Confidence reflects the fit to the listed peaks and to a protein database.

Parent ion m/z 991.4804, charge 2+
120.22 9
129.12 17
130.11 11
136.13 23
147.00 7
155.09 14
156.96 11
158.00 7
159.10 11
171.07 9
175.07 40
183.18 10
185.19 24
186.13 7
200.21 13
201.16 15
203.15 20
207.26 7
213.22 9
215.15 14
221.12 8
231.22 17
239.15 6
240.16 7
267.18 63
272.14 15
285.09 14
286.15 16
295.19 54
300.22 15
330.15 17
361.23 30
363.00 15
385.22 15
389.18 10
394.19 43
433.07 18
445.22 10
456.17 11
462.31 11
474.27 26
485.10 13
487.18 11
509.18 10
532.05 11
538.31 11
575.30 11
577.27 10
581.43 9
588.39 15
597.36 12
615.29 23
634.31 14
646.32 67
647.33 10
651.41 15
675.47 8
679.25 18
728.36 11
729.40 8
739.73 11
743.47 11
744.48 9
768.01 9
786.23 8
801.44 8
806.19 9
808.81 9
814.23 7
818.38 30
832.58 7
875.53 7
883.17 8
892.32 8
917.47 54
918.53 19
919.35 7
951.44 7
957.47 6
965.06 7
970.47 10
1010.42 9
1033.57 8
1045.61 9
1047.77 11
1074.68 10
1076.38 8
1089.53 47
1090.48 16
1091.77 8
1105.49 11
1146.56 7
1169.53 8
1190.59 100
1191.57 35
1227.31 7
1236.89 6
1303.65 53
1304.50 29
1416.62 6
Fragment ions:
- 120.22: imm F
- 175.07: y(1)
- 267.18: a(2)
- 286.15: y(2)-18
- 295.19: b(2)
- 361.23: y(3)
- 394.19: b(3)
- 474.27: y(4)
- 509.18: b(4)
- 538.31: a(5)
- 575.30: y(5)
- 646.32: y(6)
- 647.33: y(6) isotope
- 651.41: a(6)
- 679.25: b(6)
- 801.44: y(8)-17
- 818.38: y(8)
- 875.53: b(8)-18
- 917.47: y(9)
- 918.53: y(9) isotope
- 1089.53: y(11)
- 1090.48: y(11) isotope
- 1146.56: b(11)-18
- 1190.59: y(12)
- 1191.57: y(12) isotope
- 1303.65: y(13)
- 1304.50: y(13) isotope
- 1416.62: y(14)
Proposed peptide: M(ox)FVDGLITGDVGDATLGER
Confidence in the match: 99%
Modified residues: oxidation on M1 | Chemical formula: C84H136N22O31S | Error: -0.0 ppm | Cleavages seen: 14 of 18 | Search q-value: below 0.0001 | Protein: Ribonuclease J (rnj, A0QVT2) | Residues: 447-465 | Precursor neutral mass: 1980.946 Da

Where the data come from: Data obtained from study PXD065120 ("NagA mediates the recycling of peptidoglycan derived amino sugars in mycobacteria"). Organism: Mycolicibacterium smegmatis. Conditions of this sample: material: whole cells; medium: Middlebrook 7H9; time: mid-exponential phase (OD600 0.8); genotype: nagA deletion mutant. Proteins were cut into peptides with trypsin. For these measurements the instrument was Orbitrap Fusion. Fragment tolerance: 0.5 m/z.